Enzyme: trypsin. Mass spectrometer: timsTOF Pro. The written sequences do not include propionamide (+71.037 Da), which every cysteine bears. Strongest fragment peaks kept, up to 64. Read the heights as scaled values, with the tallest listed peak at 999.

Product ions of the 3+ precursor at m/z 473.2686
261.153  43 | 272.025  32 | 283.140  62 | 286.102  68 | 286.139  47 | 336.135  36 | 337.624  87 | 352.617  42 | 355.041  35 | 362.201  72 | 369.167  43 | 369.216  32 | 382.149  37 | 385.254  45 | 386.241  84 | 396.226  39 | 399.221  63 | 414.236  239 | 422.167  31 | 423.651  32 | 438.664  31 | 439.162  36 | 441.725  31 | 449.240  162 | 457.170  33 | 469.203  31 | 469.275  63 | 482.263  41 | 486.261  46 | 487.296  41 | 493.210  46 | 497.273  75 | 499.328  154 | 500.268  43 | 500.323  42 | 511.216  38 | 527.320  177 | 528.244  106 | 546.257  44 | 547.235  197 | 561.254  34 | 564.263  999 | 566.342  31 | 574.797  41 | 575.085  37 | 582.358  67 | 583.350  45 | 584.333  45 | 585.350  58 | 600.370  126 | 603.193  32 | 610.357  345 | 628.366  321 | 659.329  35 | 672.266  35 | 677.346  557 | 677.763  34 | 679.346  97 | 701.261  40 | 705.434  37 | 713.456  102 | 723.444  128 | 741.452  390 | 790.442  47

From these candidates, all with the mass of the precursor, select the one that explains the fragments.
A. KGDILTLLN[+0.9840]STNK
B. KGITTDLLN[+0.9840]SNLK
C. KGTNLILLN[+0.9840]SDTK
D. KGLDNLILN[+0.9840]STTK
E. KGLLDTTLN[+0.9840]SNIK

The peptide is KGDILTLLN[+0.9840]STNK (A).

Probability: 99%
Matched peaks: 261.15 y2 | 362.20 y3 | 449.24 y4 | 564.26 y5 | 677.35 y6 | 790.44 y7 | 414.24 b4 | 527.32 b5 | 628.37 b6 | 741.45 b7 | 546.26 y5-18 | 547.24 y5-17 | 659.33 y6-18 | 283.14 b3-18 | 396.23 b4-18 | 610.36 b6-18 | 723.44 b7-18 | 386.24 a4 | 499.33 a5 | 600.37 a6 | 713.46 a7 | 286.14 int GDI